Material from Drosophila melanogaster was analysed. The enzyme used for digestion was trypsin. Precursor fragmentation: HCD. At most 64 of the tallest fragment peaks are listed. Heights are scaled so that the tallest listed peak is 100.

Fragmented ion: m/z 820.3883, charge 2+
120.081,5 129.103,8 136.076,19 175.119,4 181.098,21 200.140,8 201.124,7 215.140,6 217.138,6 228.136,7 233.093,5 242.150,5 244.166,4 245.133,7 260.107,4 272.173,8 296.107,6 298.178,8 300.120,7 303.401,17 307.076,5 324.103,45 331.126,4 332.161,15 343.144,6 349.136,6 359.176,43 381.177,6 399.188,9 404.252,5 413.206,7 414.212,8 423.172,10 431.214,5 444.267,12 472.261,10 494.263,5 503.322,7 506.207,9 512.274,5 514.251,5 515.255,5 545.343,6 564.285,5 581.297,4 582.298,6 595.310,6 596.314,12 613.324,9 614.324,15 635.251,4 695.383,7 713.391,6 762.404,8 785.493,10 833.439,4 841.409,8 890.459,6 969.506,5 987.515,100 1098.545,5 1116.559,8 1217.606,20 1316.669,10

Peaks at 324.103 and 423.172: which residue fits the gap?
A residue mass of 99.068, that of valine (V), matches the observed gap of 99.069.

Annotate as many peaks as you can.
y1-H2O = 129.10; Y immonium = 136.08; VT internal = 201.12; C[Carbamidomethyl]V internal = 260.11; a2 = 296.11; b2 = 324.10; AGSD internal = 331.13; y4 = 404.25; b3 = 423.17; y11²⁺ = 494.26; y5 = 503.32; b4-H2O = 506.21; b5-H2O = 635.25; y8 = 762.40; y9 = 833.44; y10 = 890.46; y11-H2O = 969.51; y11 = 987.52; y12-H2O = 1098.55; y12 = 1116.56; y13 = 1217.61; y14 = 1316.67

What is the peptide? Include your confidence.
YC[Carbamidomethyl]VTEPGAGSDVSGIK (confidence 0.99)

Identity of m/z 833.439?
m/z 833.439 is assigned as y9, that is, the last 9 residues (AGSDVSGIK), charge 1+.

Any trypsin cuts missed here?
No, none.

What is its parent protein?
Medium-chain specific acyl-CoA dehydrogenase, mitochondrial (Mcad, Q9VSA3), residues 154 to 169.

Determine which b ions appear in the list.
b2 and b3.